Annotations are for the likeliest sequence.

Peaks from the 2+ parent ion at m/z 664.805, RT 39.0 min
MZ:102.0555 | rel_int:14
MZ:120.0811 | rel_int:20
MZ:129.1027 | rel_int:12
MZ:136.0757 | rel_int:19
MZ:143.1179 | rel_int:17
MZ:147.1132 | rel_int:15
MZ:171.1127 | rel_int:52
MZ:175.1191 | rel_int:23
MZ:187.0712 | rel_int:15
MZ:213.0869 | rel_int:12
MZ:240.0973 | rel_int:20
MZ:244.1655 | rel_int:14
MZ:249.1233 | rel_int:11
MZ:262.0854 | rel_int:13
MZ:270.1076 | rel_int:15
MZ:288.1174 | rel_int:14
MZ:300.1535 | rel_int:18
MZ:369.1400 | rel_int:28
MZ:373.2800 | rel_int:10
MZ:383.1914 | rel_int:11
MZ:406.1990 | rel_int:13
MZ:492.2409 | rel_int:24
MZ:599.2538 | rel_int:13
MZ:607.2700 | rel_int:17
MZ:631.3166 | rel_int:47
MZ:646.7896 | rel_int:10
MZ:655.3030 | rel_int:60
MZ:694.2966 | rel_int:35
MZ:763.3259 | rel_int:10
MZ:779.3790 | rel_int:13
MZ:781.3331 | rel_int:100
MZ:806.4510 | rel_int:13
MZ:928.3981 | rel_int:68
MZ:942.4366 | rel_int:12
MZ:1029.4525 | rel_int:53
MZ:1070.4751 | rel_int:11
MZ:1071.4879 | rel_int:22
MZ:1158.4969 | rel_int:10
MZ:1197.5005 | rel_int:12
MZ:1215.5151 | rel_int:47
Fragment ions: {"y1 +R": 175.1191, "y4 +TSE": 492.2409, "y5 +D": 607.2700, "y6 +S": 694.2966, "y7 +S": 781.3331, "y8 +F": 928.3981, "y9 +T": 1029.4525, "y10 +E": 1158.4969, "y11 +G": 1215.5151, "b2 +IG": 171.1127, "b3 +E": 300.1535, "y7-H2O": 763.3259, "y11-H2O": 1197.5005, "y11-H2O^2+": 599.2538, "b4-H2O": 383.1914, "a2": 143.1179, "int(GE)": 187.0712, "int(TF)": 249.1233, "int(GET-H2O)": 270.1076, "int(GET)": 288.1174, "imm E": 102.0555, "imm F": 120.0811}
First choice: IGETFSSDTSER - 0.99
PTMs: none | Intensity explained: 64% | Cleavages seen: 9 of 11 | Taxon: Marchantia polymorpha | Observed mass: 1327.595 Da

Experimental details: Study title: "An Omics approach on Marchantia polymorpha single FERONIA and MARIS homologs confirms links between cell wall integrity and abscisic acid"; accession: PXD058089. Organism of origin: Marchantia polymorpha. Sample conditions: run type: fraction series; material: thallus with rhizoids; pooled conditions: Tak-1, Tak-2, Mpfer-1, Mpmri-1; extract: strong cation exchange fractionation; fraction: SCX fraction 5. The peptides result from digestion with trypsin. Tandem mass spectra were obtained on Q Exactive Plus by means of HCD fragmentation.